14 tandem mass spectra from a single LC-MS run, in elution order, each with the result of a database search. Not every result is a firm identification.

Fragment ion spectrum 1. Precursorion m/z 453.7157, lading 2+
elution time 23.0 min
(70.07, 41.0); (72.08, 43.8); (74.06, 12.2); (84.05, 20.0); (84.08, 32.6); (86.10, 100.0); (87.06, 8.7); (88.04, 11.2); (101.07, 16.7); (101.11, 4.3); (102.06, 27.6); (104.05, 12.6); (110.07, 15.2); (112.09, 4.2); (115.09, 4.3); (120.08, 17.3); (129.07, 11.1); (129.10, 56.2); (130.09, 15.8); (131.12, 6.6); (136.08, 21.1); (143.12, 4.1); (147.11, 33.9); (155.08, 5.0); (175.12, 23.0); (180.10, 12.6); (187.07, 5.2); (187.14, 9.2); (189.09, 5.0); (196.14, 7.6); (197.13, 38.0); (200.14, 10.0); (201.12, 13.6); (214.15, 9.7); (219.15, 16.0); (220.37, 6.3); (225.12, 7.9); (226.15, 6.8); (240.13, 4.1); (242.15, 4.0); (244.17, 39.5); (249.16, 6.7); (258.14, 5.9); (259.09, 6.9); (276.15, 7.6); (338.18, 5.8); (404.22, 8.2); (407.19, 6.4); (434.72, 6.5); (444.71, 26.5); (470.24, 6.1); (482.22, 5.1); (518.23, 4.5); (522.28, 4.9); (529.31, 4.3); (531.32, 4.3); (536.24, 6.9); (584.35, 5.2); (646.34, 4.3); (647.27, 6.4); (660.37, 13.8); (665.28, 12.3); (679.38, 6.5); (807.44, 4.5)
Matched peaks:
- 147.11: y1
- 276.15: y2
- 407.19: y3
- 536.24: y4
- 665.28: y5
- 242.15: b2
- 129.10: y1-H2O
- 130.09: y1-NH3
- 258.14: y2-H2O
- 518.23: y4-H2O
- 647.27: y5-H2O
- 225.12: b2-NH3
- 482.22: b4-H2O
- 101.07: a1
- 214.15: a2
- 444.71: precursor-H2O(2+)
- 84.05: immonium E-H2O
- 84.08: immonium K-NH3
- 86.10: immonium L/I
- 101.11: immonium K
- 102.06: immonium E
- 104.05: immonium M
Sequences that fit:
#1 QIEEMEK (confidence 98%)
Calculated mass: 905.4164 Da

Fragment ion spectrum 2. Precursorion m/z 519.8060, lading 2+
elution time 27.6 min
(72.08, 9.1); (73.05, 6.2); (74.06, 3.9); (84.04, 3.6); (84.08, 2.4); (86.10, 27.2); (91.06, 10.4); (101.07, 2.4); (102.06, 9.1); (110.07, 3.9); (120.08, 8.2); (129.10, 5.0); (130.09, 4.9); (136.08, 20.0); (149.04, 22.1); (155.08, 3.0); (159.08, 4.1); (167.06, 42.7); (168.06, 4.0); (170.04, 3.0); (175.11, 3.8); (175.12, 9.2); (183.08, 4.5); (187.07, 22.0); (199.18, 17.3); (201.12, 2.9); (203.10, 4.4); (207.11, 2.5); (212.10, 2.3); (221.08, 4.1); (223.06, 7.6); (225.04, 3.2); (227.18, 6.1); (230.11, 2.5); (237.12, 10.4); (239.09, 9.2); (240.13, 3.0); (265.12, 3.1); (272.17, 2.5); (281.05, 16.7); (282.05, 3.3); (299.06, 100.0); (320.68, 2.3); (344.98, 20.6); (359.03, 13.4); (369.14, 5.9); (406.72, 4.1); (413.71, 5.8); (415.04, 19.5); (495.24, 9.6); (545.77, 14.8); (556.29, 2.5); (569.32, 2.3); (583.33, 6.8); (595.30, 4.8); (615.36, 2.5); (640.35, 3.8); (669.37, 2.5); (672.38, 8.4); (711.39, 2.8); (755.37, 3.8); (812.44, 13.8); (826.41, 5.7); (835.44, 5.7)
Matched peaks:
- 175.12: y1
- 583.33: y5
- 711.39: y6
- 812.44: y7
- 406.72: y7(2+)
- 227.18: b2
- 199.18: a2
- 74.06: immonium T
- 84.04: immonium Q-NH3
- 86.10: immonium L/I
- 101.07: immonium Q
- 110.07: immonium H
Sequences that fit:
#1 LITQSALHR (confidence 98%)
Calculated mass: 1037.5982 Da

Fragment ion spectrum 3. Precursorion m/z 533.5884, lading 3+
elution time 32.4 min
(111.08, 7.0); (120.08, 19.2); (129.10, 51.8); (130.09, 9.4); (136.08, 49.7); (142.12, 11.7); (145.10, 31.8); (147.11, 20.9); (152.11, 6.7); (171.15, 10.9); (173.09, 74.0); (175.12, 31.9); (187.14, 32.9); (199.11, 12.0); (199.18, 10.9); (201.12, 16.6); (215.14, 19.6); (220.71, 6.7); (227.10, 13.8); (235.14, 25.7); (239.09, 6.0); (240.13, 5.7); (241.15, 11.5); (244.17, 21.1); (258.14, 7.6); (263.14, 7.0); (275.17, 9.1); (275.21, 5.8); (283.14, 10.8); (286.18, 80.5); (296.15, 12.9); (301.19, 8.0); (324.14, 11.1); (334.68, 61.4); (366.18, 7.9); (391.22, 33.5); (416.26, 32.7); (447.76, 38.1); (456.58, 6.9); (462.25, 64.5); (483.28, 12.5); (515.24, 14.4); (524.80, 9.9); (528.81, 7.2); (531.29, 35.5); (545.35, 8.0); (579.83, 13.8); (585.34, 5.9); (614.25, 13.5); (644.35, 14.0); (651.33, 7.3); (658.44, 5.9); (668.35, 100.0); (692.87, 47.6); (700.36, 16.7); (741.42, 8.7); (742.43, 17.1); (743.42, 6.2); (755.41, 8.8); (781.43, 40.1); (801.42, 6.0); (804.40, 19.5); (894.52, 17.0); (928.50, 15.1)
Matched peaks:
- 147.11: y1
- 275.21: y2
- 585.34: y4
- 700.36: y5
- 801.42: y6
- 366.18: b3
- 614.25: b5
- 129.10: y1-H2O
- 130.09: y1-NH3
- 201.12: a2
- 120.08: immonium F
- 136.08: immonium Y
Sequences that fit:
#1 DIHM(ox)TPSTDFYKK (confidence 90%)
Calculated mass: 1597.7446 Da

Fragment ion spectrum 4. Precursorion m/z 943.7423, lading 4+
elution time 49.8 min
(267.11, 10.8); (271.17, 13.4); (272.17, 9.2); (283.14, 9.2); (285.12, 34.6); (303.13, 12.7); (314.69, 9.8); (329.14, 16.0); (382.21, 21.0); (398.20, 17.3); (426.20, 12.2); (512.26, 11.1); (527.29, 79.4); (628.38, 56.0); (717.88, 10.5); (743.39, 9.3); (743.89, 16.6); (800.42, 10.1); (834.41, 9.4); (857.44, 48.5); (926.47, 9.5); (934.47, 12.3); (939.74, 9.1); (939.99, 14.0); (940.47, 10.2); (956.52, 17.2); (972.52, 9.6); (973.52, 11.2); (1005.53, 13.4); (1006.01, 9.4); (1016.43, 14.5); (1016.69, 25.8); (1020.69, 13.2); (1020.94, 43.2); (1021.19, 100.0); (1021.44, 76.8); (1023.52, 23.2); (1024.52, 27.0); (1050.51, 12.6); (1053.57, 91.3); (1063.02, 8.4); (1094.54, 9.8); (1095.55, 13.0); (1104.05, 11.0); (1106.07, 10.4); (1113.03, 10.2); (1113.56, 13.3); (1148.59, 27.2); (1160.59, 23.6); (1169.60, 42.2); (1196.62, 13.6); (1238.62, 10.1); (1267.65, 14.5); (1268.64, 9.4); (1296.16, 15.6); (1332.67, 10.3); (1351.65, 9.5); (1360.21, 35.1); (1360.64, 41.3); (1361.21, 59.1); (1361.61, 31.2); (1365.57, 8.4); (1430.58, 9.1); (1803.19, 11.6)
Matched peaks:
- 628.38: y5
- 314.69: y5(2+)
- 743.39: y6
- 800.42: y7
- 857.44: y8
- 956.52: y9
- 1053.57: y10
- 527.29: y10(2+)
- 717.88: y14(2+)
- 1148.59: y35(3+)
- 329.14: b4
- 426.20: b5
- 1332.67: b15
- 1169.60: b25(2+)
- 1267.65: b27(2+)
- 1296.16: b28(2+)
- 1360.21: b29(2+)
- 972.52: b31(3+)
- 1005.53: y20-NH3(2+)
- 1104.05: b24-H2O(2+)
- 1160.59: b25-H2O(2+)
- 398.20: a5
- 283.14: internal-APN
- 382.21: internal-PVGQ
Sequences that fit:
#1 EGAAPGAARPTAPNAQTPSHLGATLPVGQPVGGDPEVRK (confidence 90%)
Calculated mass: 3770.9452 Da

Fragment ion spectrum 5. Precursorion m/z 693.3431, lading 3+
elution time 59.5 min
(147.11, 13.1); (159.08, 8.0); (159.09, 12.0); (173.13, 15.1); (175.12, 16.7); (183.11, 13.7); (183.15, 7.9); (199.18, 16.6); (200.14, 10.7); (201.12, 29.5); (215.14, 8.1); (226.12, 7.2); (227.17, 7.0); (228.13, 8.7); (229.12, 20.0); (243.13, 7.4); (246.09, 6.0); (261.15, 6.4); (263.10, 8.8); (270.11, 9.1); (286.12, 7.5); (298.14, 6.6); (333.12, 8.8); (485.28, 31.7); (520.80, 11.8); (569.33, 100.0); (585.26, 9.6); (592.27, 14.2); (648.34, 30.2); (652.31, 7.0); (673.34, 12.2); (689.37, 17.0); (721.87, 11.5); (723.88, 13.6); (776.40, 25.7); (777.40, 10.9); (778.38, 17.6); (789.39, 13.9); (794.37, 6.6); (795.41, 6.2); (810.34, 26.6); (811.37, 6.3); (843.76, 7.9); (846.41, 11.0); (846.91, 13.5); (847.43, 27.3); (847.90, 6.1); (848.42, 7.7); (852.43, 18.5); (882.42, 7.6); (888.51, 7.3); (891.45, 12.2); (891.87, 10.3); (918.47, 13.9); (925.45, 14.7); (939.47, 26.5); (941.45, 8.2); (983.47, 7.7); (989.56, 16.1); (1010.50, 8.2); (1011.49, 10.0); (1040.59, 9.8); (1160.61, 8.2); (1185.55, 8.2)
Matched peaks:
- 147.11: y1
- 261.15: y2
- 888.51: y8
- 989.56: y9
- 723.88: y13(2+)
- 789.39: y14(2+)
- 846.41: y15(2+)
- 925.45: y17(2+)
- 229.12: b2
- 298.14: b3-H2O
- 201.12: a2
- 846.91: y15(2+) M+1
Sequences that fit:
#1 IDSANMNDDITTSLRGLNK (confidence 90%)
Calculated mass: 2077.0110 Da

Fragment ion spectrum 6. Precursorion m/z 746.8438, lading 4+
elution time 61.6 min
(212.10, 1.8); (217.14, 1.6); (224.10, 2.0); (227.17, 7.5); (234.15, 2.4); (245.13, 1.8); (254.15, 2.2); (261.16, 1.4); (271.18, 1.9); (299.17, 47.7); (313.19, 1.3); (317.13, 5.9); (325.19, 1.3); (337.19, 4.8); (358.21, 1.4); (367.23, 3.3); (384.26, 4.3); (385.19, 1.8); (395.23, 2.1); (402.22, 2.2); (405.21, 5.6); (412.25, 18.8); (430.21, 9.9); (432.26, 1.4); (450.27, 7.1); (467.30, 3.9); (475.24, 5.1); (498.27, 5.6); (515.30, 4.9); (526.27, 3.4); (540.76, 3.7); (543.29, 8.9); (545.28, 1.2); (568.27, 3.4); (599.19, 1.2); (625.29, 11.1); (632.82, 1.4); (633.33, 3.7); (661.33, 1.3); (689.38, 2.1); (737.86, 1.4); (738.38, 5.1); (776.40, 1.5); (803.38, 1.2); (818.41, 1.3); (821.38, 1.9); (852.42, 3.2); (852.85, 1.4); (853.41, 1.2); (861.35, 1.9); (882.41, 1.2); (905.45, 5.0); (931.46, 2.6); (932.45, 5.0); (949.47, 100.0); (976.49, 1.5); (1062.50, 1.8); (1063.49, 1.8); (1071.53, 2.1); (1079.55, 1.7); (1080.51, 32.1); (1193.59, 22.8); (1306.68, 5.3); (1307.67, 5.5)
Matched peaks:
- 234.15: y2
- 689.38: y6
- 818.41: y7
- 905.45: y8
- 976.49: y9
- 861.35: b14(2+)
- 852.85: b14-NH3(2+)
Sequences that fit:
#1 NKDDGKWYYFDDSSVSTASEDQIVSK (confidence 60%)
#2 none of these (confidence 40%)
Probable second peptide in the scan: GQILMPNIGYGSNK (2+), giving y2 261.16, b3 299.17, y4 405.21, b4 412.25, b5 543.29, y5 568.27, y6 625.29, y7 738.38, y8 852.42, y9 949.47, y10 1080.51, y11 1193.59, y12 1306.68

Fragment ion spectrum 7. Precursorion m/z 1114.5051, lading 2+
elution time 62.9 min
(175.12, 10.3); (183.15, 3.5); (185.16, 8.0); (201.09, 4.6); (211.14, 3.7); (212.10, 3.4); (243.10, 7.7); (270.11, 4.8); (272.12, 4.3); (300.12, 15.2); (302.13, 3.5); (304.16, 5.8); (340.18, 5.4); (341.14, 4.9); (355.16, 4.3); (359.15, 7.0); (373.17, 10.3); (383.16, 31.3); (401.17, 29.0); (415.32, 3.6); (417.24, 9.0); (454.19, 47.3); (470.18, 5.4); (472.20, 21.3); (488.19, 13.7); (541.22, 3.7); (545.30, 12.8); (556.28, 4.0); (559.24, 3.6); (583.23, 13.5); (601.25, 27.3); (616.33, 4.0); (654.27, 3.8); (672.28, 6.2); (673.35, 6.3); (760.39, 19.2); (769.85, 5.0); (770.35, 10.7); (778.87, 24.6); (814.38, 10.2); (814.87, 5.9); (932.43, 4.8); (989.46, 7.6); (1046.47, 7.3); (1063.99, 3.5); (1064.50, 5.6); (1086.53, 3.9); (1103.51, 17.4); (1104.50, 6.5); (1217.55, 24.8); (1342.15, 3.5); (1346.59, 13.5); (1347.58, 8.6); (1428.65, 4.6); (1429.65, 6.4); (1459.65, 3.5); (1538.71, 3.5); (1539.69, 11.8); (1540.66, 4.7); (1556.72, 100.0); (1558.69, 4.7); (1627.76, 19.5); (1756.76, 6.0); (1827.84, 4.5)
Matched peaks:
- 175.12: y1
- 304.16: y2
- 417.24: y3
- 545.30: y5
- 616.33: y6
- 673.35: y7
- 760.39: y8
- 932.43: y10
- 989.46: y11
- 1046.47: y12
- 1103.51: y13
- 1217.55: y14
- 1346.59: y15
- 1459.65: y16
- 1556.72: y17
- 778.87: y17(2+)
- 1627.76: y18
- 814.38: y18(2+)
- 1827.84: y20
- 243.10: b2
- 300.12: b3
- 401.17: b4
- 472.20: b5
- 601.25: b6
- 672.28: b7
- 1538.71: y17-H2O
- 1539.69: y17-NH3
- 769.85: y17-H2O(2+)
- 770.35: y17-NH3(2+)
- 383.16: b4-H2O
- 454.19: b5-H2O
- 583.23: b6-H2O
- 654.27: b7-H2O
- 272.12: a3
- 373.17: a4
- 183.15: internal-PL-CO
- 201.09: internal-AE
- 211.14: internal-PL
- 302.13: internal-TAE
- 340.18: internal-PLE
- 359.15: internal-EGTA
Sequences that fit:
#1 (ac)-AEGTAEAPLENGGGGDSGAGALER (confidence 99%)
Calculated mass: 2226.9989 Da

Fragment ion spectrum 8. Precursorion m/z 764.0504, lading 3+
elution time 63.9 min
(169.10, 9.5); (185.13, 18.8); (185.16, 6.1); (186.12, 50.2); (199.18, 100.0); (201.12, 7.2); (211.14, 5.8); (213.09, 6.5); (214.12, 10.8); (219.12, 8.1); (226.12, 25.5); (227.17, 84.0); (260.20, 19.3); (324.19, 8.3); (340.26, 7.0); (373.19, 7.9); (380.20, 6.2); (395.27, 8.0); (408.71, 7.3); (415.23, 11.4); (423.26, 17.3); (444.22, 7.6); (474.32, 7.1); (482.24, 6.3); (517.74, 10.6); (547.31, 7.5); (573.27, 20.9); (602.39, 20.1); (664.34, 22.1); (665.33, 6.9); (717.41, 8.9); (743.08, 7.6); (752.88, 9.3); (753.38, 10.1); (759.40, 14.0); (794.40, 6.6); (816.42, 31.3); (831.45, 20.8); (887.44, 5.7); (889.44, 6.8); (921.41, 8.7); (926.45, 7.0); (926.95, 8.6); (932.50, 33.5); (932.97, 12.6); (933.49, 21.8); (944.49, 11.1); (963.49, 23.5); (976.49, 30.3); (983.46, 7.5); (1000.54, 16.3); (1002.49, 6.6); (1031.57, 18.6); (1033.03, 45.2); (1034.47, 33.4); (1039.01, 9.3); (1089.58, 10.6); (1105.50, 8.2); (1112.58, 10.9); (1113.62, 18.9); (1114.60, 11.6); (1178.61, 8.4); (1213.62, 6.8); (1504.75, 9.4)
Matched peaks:
- 547.31: y6
- 759.40: y8
- 380.20: y8(2+)
- 816.42: y9
- 408.71: y9(2+)
- 963.49: y10
- 482.24: y10(2+)
- 1504.75: y15
- 752.88: y15(2+)
- 926.45: y18(2+)
- 1039.01: y20(2+)
- 214.12: b2
- 201.12: y2-NH3
- 186.12: a2
- 753.38: y15(2+) M+1
- 926.95: y18(2+) M+1
Sequences that fit:
#1 NVPQFAEPTETLFGPDSGKGAK (confidence 90%)
Calculated mass: 2289.1277 Da
Probable second peptide in the scan: ILLSSGRDASLM(ox)VTNDGATILK (3+), giving b2 227.17, y2 260.20, b3 340.26, y4 474.32, y6 602.39, y7 717.41, y8 831.45, y9 932.50, b10 1000.54, y10 1031.57, b11 1113.62

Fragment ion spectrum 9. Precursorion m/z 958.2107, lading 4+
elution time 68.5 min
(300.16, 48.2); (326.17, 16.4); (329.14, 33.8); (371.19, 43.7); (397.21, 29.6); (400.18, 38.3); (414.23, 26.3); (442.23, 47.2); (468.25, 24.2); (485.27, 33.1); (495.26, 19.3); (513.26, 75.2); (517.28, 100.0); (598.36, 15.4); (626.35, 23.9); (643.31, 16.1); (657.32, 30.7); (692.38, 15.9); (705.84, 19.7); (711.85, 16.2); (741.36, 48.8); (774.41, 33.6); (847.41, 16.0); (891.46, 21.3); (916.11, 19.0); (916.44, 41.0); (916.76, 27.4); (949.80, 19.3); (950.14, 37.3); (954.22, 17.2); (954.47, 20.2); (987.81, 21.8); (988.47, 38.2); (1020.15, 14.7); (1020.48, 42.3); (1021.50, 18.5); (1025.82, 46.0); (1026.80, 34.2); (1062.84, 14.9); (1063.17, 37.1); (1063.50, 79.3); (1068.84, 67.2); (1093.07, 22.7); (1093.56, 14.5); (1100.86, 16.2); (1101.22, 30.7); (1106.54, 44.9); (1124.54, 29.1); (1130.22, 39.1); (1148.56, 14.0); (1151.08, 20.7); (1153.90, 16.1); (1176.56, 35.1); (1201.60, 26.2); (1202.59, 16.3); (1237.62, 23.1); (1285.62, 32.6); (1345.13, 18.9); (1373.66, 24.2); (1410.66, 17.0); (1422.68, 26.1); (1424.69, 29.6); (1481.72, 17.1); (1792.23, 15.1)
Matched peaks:
- 517.28: y4
- 774.41: y7
- 1020.48: y9
- 1176.56: y11
- 657.32: y12(2+)
- 1410.66: y13
- 705.84: y13(2+)
- 1481.72: y14
- 741.36: y14(2+)
- 847.41: y16(2+)
- 1151.08: y22(2+)
- 1201.60: y23(2+)
- 1373.66: y27(2+)
- 916.11: y27(3+)
- 949.80: y28(3+)
- 987.81: y29(3+)
- 1025.82: y30(3+)
- 1068.84: y31(3+)
- 1106.54: y32(3+)
- 1130.22: y33(3+)
- 1153.90: y34(3+)
- 300.16: b3
- 371.19: b4
- 442.23: b5
- 513.26: b6
- 626.35: b7
- 1021.50: y19-H2O(2+)
- 495.26: b6-H2O
- 414.23: a5
- 485.27: a6
- 598.36: a7
- 326.17: internal-LPD
- 329.14: internal-GEAA
- 397.21: internal-LPDA
- 916.44: y27(3+) M+1
Sequences that fit:
#1 LGEAAALENNTGSEATGPSRPLPDAPHGVMDSGLPWSK (confidence 90%)
Calculated mass: 3828.8377 Da

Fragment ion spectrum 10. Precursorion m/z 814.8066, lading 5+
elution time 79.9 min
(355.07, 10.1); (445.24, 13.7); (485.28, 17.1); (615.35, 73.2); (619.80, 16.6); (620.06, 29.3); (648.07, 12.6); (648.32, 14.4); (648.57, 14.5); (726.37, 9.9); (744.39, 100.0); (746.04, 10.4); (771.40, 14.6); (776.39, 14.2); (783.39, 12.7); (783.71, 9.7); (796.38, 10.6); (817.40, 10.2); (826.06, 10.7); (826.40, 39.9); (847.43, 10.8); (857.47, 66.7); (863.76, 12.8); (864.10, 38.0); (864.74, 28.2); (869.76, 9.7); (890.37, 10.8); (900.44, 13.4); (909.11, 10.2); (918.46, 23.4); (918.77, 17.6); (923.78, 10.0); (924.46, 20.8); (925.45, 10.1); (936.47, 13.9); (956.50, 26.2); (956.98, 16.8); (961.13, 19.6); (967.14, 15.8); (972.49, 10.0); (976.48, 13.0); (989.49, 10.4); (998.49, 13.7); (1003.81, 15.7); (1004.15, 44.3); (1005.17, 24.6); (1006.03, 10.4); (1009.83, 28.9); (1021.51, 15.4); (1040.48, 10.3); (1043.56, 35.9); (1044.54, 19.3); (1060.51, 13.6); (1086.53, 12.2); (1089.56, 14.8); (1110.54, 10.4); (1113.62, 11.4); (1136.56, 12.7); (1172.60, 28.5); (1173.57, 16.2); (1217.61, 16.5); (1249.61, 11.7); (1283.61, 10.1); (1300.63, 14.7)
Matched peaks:
- 445.24: y4
- 615.35: y6
- 744.39: y7
- 857.47: y8
- 1043.56: y9
- 1172.60: y10
- 1300.63: y11
- 869.76: b23(3+)
- 1009.83: b26(3+)
- 726.37: y7-H2O
- 1283.61: y11-NH3
- 890.37: b8-H2O
- 1060.51: b19-H2O(2+)
- 1110.54: b20-NH3(2+)
Sequences that fit:
#1 QMEGIYADIPVRRPESSAHVQELYQEWLEGINSPK (confidence 60%)
#2 none of these (confidence 40%)

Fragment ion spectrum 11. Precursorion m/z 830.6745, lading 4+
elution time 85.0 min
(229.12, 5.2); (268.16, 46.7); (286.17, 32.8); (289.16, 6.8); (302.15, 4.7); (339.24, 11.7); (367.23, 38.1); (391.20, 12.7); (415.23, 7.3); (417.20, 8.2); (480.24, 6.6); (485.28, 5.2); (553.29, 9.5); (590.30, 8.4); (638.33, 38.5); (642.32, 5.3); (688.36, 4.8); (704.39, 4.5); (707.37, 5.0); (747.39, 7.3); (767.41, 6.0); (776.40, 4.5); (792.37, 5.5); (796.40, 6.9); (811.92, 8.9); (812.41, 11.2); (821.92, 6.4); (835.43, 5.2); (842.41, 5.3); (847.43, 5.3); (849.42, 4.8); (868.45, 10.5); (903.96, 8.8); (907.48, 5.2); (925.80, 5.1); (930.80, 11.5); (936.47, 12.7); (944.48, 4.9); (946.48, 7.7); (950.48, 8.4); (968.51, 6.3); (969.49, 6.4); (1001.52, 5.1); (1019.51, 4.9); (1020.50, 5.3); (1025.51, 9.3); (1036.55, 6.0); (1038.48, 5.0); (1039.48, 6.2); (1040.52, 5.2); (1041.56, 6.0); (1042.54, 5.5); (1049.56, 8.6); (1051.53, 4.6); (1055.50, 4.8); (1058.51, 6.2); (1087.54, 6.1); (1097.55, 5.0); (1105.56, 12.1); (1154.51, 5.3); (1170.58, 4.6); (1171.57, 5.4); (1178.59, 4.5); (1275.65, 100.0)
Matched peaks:
- 289.16: y2
- 747.39: y13(2+)
- 811.92: y14(2+)
- 868.45: y15(2+)
- 903.96: y16(2+)
- 968.51: y17(2+)
- 1025.51: y18(2+)
- 930.80: y25(3+)
- 1001.52: y27(3+)
- 417.20: b4
- 1171.57: b11
- 849.42: b16(2+)
- 847.43: y7-H2O
- 1275.65: y11-H2O
- 638.33: y11-H2O(2+)
Sequences that fit:
#1 STEVLPEKTDAVNEALESLESVLRHPADNR (confidence 90%)
Calculated mass: 3318.6692 Da

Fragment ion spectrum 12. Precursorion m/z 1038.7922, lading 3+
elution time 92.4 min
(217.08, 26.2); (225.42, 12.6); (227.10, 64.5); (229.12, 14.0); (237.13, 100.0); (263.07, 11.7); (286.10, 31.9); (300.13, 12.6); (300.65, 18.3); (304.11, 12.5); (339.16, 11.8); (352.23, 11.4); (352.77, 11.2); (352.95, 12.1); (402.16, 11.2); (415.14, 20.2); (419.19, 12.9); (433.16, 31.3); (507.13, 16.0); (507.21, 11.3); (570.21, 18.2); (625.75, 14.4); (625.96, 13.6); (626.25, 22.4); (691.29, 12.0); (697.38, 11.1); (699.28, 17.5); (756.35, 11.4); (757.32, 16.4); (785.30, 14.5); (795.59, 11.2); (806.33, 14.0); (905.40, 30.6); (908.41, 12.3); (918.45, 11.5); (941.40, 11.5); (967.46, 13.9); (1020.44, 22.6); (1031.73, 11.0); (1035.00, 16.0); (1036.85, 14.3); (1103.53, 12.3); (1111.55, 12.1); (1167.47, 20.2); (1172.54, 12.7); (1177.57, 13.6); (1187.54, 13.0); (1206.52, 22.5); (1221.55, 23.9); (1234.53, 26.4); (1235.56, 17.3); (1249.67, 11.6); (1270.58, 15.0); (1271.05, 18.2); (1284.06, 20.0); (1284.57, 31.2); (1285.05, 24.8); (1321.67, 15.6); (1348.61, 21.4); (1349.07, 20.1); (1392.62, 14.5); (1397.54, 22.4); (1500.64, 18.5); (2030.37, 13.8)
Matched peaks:
- 1172.54: y11
- 237.13: b2
- 806.33: b7
- 905.40: b8
- 1020.44: b9
- 1167.47: b10
- 1397.54: b12
- 699.28: b12(2+)
- 1234.53: b22(2+)
- 1284.06: b23(2+)
- 1348.61: b24(2+)
- 227.10: y2-H2O
- 625.75: b11-H2O(2+)
- 626.25: b11-NH3(2+)
- 286.10: internal-ESS-H2O
- 304.11: internal-ESS
- 433.16: internal-ESSE
- 570.21: internal-PNNED
Sequences that fit:
#1 HVPNNEDVDM(ox)TELGDLFMHLSGVESSEP (confidence 90%)
Calculated mass: 3113.3594 Da

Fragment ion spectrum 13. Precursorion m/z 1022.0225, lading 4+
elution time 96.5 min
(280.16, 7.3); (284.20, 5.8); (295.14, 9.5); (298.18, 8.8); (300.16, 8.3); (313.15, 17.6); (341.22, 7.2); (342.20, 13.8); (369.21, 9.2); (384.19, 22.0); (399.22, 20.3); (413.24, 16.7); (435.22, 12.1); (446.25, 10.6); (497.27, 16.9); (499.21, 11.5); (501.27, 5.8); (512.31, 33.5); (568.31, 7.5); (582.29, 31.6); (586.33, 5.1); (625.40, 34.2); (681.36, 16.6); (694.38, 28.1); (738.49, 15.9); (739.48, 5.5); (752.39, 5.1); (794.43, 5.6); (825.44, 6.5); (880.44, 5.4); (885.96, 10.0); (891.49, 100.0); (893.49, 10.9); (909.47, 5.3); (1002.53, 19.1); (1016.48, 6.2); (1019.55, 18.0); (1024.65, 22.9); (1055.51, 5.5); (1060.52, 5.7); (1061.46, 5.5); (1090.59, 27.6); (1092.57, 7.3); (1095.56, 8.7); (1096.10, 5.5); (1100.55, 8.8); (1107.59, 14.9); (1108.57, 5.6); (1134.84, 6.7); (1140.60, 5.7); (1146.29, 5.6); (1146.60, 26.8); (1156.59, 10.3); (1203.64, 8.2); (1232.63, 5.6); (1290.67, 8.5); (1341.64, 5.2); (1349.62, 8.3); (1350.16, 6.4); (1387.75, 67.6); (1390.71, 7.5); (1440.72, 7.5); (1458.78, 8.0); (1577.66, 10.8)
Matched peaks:
- 435.22: y4
- 582.29: y5
- 681.36: y6
- 794.43: y7
- 891.49: y8
- 446.25: y8(2+)
- 1019.55: y9
- 1090.59: y10
- 1387.75: y13
- 694.38: y13(2+)
- 1458.78: y14
- 885.96: y17(2+)
- 342.20: b3
- 413.24: b4
- 512.31: b5
- 625.40: b6
- 738.49: b7
- 1024.65: b10
- 1100.55: b21(2+)
- 1002.53: y9-NH3
- 501.27: y9-H2O(2+)
- 280.16: internal-PSL-H2O
- 284.20: internal-LAV
- 295.14: internal-PSQ-H2O
- 298.18: internal-PSL
- 300.16: internal-DLA
- 313.15: internal-PSQ
- 369.21: internal-APSL
- 384.19: internal-PSQA
- 399.22: internal-DLAV
- 497.27: internal-PSLAQ
Sequences that fit:
#1 IDLAVLLGKTPSTMENDSSNLDPSQAPSLAQPLVFSNSK (confidence 90%)
Calculated mass: 4084.0674 Da

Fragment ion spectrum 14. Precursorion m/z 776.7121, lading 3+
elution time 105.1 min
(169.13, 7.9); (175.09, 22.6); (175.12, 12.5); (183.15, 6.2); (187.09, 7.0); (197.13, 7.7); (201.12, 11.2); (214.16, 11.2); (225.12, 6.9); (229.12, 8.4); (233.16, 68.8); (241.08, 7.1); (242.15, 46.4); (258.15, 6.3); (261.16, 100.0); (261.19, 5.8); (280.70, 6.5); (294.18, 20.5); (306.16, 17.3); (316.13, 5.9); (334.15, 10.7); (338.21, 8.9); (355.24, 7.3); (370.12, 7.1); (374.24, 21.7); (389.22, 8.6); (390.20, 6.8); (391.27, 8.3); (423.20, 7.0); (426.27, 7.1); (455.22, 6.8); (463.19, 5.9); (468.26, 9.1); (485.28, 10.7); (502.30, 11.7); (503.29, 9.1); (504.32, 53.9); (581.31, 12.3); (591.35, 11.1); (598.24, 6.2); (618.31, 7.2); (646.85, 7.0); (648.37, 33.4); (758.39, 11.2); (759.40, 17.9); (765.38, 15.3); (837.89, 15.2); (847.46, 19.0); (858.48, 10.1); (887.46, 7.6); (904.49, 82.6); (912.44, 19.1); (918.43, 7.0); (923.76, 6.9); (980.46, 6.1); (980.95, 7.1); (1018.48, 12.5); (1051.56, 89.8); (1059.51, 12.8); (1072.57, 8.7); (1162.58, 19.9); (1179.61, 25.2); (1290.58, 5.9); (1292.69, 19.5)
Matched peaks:
- 390.20: y3
- 503.29: y4
- 618.31: y5
- 765.38: y6
- 912.44: y7
- 1059.51: y8
- 1290.58: y10
- 242.15: b2
- 355.24: b3
- 426.27: b4
- 258.15: y2-H2O
- 187.09: y3-NH3(2+)
- 225.12: b2-NH3
- 338.21: b3-NH3
- 214.16: a2
Sequences that fit:
#1 QILAPVEESACQFFFDLNEK (confidence 99%)
Calculated mass: 2327.1144 Da

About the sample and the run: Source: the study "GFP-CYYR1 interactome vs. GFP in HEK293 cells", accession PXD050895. Organism(s): Homo sapiens. Recorded for this sample: strain: HEK293; material: cell lysate; extract: GFP-Trap affinity pull-down. enzyme=trypsin. Note that the data were acquired on Q Exactive HF-X with HCD fragmentation.